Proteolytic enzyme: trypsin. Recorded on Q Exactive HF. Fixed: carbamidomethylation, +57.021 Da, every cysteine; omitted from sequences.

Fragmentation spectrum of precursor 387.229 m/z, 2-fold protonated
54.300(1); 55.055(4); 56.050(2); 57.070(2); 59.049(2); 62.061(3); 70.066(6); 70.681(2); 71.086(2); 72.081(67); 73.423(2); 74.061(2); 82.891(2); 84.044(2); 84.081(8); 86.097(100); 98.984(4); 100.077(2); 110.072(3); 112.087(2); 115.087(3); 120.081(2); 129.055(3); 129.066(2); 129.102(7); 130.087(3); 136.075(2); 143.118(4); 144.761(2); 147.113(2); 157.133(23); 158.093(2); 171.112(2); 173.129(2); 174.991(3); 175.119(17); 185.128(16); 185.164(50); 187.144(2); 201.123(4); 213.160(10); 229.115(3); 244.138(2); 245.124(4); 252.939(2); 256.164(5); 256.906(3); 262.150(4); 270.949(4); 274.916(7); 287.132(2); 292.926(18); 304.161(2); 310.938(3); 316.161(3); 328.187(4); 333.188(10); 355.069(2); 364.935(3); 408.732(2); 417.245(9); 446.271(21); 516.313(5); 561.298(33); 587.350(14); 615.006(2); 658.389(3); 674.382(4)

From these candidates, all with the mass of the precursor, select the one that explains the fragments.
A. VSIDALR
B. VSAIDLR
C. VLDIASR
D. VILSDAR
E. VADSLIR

Answer: C, VLDIASR. Ion types: b and y; matched: 3 for A, 4 for B, 8 for C, 4 for D and 3 for E.

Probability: 99%
Peak identities:
- immonium V, 72.081
- immonium L/I, 86.097
- immonium R-NH3, 112.087
- y1-NH3, 158.093
- y1, 175.119
- a2, 185.164
- b2, 213.160
- y2-H2O, 244.138
- y2-NH3, 245.124
- y2, 262.150
- y3-NH3, 316.161
- b3, 328.187
- y3, 333.188
- y4, 446.271
- y5, 561.298
- y6, 674.382
Looks chimeric with: LAAVLER/2 at m/z 386.24, with b2 185.128, b3 256.164, y2 304.161, y3 417.245, y4 516.313, y5 587.350, y6 658.389